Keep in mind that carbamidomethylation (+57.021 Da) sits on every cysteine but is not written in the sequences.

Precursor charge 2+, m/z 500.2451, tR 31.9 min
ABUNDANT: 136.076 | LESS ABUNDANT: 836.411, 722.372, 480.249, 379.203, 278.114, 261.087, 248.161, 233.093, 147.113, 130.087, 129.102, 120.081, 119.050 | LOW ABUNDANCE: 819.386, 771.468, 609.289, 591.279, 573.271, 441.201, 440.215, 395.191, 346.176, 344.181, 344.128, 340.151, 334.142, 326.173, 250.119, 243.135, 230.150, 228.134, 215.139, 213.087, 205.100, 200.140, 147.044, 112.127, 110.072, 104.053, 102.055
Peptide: YNLETMTK (confidence 99%)
Modifications: none
Calculated monoisotopic mass: 998.4743 Da
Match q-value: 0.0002
Neutral mass: 998.476 Da
Fragment matches:
| m/z | ion |
|---|---|
| 102.055 | imm E |
| 104.053 | imm M |
| 129.102 | y1-H2O+ |
| 130.087 | y1-NH3+ |
| 136.076 | imm Y |
| 147.113 | y1+ |
| 200.140 | NL-CO internal |
| 215.139 | LE-CO internal |
| 228.134 | NL internal |
| 230.150 | y2-H2O+ |
| 243.135 | LE internal |
| 248.161 | y2+ |
| 250.119 | a2+ |
| 261.087 | b2-NH3+ |
| 278.114 | b2+ |
| 326.173 | LET-H2O internal |
| 334.142 | TMT internal |
| 344.181 | LET internal |
| 379.203 | y3+ |
| 480.249 | y4+ |
| 591.279 | y5-H2O+ |
| 609.289 | y5+ |
| 722.372 | y6+ |
| 819.386 | y7-NH3+ |
| 836.411 | y7+ |

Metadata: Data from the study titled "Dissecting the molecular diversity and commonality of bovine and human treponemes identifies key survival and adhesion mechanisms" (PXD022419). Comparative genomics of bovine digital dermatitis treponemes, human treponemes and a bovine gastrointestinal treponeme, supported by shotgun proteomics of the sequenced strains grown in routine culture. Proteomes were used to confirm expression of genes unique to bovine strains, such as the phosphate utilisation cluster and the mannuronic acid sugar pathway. Sample details: organism: Treponema pedis; material: cell pellet. Peptides were produced with trypsin as the protease. Instrument: Q Exactive.